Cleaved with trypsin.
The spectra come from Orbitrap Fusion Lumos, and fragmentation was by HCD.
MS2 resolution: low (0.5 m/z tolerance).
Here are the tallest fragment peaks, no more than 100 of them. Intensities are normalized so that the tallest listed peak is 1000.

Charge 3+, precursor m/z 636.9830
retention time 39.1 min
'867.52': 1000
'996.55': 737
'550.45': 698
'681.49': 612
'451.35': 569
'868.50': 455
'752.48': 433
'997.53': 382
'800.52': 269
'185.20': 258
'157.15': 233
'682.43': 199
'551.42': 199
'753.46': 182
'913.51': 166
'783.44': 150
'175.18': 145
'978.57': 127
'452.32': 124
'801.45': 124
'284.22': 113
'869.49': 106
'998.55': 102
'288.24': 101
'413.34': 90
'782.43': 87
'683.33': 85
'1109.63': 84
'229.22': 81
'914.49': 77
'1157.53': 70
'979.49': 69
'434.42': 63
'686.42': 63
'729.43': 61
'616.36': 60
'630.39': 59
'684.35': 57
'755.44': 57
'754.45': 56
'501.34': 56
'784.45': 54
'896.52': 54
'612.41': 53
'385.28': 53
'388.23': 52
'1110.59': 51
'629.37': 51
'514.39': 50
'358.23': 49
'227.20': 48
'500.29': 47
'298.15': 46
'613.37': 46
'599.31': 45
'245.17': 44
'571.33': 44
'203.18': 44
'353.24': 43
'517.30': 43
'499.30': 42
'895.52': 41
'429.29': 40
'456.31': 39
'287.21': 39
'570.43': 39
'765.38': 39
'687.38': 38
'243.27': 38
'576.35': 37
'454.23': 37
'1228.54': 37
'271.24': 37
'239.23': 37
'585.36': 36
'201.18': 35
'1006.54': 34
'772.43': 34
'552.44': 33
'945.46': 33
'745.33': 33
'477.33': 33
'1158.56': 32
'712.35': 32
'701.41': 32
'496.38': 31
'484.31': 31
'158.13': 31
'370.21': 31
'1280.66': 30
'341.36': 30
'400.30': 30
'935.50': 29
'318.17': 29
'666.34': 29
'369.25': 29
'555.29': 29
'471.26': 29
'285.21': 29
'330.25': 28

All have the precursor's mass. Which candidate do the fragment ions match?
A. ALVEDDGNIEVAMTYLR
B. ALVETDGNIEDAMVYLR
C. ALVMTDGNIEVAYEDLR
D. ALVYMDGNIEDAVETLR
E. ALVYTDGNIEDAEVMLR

Candidate B: ALVETDGNIEDAMVYLR. Count of matched b and y ions: 9 for A, 24 for B, 4 for C, 5 for D and 5 for E.

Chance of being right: 99%
Annotation: 157.15 -> y1-H2O or a2, 175.18 -> y1, 185.20 -> b2, 271.24 -> y2-NH3, 284.22 -> b3, 288.24 -> y2, 413.34 -> b4, 451.35 -> y3, 452.32 -> y3 isotope, 496.38 -> b5-H2O, 514.39 -> b5, 550.45 -> y4, 551.42 -> y4 isotope, 629.37 -> b6, 681.49 -> y5, 682.43 -> y5 isotope, 686.42 -> b7, 752.48 -> y6, 753.46 -> y6 isotope, 782.43 -> b8-H2O, 783.44 -> b8-NH3, 784.45 -> b8-NH3 isotope, 800.52 -> b8, 801.45 -> b8 isotope, 867.52 -> y7, 868.50 -> y7 isotope, 895.52 -> b9-H2O, 913.51 -> b9, 914.49 -> b9 isotope, 978.57 -> y8-H2O, 996.55 -> y8, 997.53 -> y8 isotope, 1109.63 -> y9, 1110.59 -> y9 isotope, 1157.53 -> b11, 1158.56 -> b11 isotope, 1228.54 -> b12, 1280.66 -> y11